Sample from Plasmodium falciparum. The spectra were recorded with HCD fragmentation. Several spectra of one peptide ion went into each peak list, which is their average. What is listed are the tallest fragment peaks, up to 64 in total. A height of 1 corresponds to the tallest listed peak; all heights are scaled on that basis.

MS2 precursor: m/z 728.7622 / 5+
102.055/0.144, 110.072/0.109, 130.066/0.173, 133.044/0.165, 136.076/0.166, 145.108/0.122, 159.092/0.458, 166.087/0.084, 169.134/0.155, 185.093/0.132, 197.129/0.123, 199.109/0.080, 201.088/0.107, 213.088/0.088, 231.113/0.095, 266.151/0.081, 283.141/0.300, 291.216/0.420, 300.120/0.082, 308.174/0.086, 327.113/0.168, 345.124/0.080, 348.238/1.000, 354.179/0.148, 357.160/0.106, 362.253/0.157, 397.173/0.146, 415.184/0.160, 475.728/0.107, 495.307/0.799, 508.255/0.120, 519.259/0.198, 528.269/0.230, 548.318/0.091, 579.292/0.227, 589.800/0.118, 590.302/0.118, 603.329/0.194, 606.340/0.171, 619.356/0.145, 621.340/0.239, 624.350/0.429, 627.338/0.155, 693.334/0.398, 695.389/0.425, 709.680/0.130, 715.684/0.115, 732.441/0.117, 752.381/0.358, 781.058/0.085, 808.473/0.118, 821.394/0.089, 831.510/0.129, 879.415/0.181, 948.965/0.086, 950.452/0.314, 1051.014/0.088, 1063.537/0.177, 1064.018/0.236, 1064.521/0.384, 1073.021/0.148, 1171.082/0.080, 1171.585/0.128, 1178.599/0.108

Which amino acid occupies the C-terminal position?
K, that is, lysine.

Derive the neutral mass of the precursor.
In daltons, 3638.775, from (m/z − 1.00728) × 5.

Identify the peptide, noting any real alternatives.
[iTRAQ4plex]-YVGDNWAILFSHPHDFTPVC[Carbamidomethyl]TTELAEFGK[iTRAQ4plex]
Posterior probability: 99%

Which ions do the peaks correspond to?
y1	291.216
y2	348.238
y3	495.307
y4	624.350
y5	695.389
y6	808.473
b1	308.174
b4	579.292
b5	693.334
b6	879.415
b7	950.452
b8	1063.537
b15^2	948.965
b17^2	1073.021
b17^3	715.684
b19^2	1171.082
b19^3	781.058
y4-H2O	606.340
b17-H2O^2	1064.018
int(PV-CO)	169.134
int(PV)	197.129
int(TP)	199.109
int(AE)	201.088
int(PVC[Carbamidomethyl])	357.160
immonium E	102.055
immonium H	110.072
immonium C(cam)	133.044
immonium Y	136.076
immonium W	159.092
tag ion	145.108
b17-H2O^2 isotope	1064.521
b19^2 isotope	1171.585

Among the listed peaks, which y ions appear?
y1, y2, y3, y4, y5 and y6.

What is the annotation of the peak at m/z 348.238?
The peak at m/z 348.238 is assigned to y2, which represents the last 2 residues (GK), charge 1+.